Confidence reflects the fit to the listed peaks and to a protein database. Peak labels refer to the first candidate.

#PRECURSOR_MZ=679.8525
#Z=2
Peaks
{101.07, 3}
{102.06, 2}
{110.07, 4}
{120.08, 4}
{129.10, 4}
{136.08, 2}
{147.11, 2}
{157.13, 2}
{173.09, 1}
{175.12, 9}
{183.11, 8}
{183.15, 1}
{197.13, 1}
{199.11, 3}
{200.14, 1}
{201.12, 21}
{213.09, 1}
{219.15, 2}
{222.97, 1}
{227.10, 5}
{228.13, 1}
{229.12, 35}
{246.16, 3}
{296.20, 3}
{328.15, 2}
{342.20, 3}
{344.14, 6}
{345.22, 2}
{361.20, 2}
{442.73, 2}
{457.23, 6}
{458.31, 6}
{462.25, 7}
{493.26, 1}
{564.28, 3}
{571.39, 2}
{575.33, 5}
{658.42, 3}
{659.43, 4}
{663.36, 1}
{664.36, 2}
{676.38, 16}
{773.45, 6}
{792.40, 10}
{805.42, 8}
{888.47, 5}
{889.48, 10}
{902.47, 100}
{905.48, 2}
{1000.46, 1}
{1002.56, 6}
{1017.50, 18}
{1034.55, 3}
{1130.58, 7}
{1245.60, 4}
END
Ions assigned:
102.06 imm. E
175.12 y1
199.11 PE-CO internal
201.12 a2
213.09 DP internal
227.10 PE internal
229.12 b2
328.15 PET internal
342.20 b3
344.14 DID internal
361.20 y2
442.73 y7-H2O++
457.23 b4
462.25 y3
575.33 y4
676.38 y5
805.42 y6
902.47 y7
1017.50 y8
1130.58 y9
1245.60 y10
Leading candidate: LDIDPETITWR [very high]
Mods: none
Formula: C61H95N15O20
Calculated monoisotopic mass: 1357.6878 Da
Error: +2.0 ppm
Bonds covered: 10 of 10
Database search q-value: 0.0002

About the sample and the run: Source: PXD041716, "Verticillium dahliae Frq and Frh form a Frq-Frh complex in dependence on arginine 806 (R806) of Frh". Biological source: Verticillium dahliae JR2. Conditions of this sample: strain: JR2; material: mycelium; medium: simulated xylem medium; time: 2 days; extract: GFP pull-down eluate. Digested with trypsin. The instrument was Q Exactive HF. Charge deconvolution was applied to those fragments whose charge was readable.